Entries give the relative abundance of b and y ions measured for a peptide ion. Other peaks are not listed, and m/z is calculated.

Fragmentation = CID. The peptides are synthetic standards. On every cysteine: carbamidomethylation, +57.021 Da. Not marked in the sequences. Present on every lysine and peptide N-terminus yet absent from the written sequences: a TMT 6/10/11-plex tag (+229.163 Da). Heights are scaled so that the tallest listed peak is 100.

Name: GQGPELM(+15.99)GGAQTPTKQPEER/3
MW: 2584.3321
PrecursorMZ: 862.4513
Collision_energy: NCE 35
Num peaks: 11
304.162 50 y2
530.257 50 y4
607.341 100 y8++
658.315 50 y5
698.367 50 b5
814.434 50 y13++
944.493 50 y15++
1028.548 100 b16++
1141.596 100 b18++
1206.117 100 b19++
1213.674 100 y8

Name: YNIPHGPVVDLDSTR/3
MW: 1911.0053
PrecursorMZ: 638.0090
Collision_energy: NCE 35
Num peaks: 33
276.167 1 y2
296.158 2 y5++
363.199 30 y3
393.234 3 b1
403.206 1 y7++
427.740 67 b5++
456.250 55 b6++
478.226 5 y4
501.267 12 y9++
504.777 5 b7++
507.276 25 b2
529.777 5 y10++
554.311 30 b8++
591.310 38 y5
598.307 3 y11++
603.845 32 b9++
620.361 100 b3
646.833 1 y12++
661.359 52 b10++
703.375 4 y13++
706.337 29 y6
717.413 10 b4
760.397 1 y14++
775.414 55 b12++
805.405 25 y7
818.930 2 b13++
854.472 30 b5
869.454 2 b14++
904.473 4 y8
911.494 11 b6
1001.526 39 y9
1058.548 39 y10
1195.607 3 y11

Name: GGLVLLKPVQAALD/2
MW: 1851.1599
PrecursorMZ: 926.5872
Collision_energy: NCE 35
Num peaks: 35
287.192 4 b1
344.213 8 b2
389.203 2 y4
457.297 6 b3
517.262 3 y5
535.824 4 y8++
556.366 15 b4
570.399 31 b7++
592.366 3 y9++
616.330 3 y6
618.926 5 b8++
648.908 1 y10++
668.460 20 b9++
669.450 20 b5
698.442 15 y11++
713.383 10 y7
732.489 23 b10++
754.984 19 y12++
768.008 40 b11++
782.534 40 b6
783.495 13 y13++
803.526 54 b12++
860.068 100 b13++
1070.641 12 y8
1139.792 33 b7
1183.725 8 y9
1236.844 4 b8
1296.809 6 y10
1335.913 6 b9
1395.877 4 y11
1508.961 7 y12
1535.009 2 b11
1565.983 2 y13
1606.046 4 b12
1719.130 1 b13